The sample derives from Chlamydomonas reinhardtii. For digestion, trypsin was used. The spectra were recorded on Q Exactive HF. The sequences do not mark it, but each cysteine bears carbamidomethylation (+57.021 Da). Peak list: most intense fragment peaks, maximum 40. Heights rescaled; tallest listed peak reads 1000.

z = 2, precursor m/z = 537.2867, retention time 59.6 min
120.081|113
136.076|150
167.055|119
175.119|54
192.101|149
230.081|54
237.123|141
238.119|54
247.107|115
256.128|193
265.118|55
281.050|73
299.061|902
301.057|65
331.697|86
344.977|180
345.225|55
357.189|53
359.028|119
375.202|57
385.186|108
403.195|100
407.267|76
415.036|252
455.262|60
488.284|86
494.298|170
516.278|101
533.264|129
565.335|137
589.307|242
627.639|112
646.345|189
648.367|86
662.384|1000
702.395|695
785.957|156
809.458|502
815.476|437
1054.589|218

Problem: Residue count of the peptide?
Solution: Length: 9 residues.

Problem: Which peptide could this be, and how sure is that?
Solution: YTFPASFLK
Est. probability: 99%
Other candidates: none found

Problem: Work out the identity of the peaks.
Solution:
407.267 → y3
494.298 → y4
565.335 → y5
662.384 → y6
331.697 → y6++
809.458 → y7
265.118 → b2
247.107 → b2-H2O
237.123 → a2
238.119 → internal PAS-H2O
256.128 → internal PAS
403.195 → internal FPAS
120.081 → imm(F)
136.076 → imm(Y)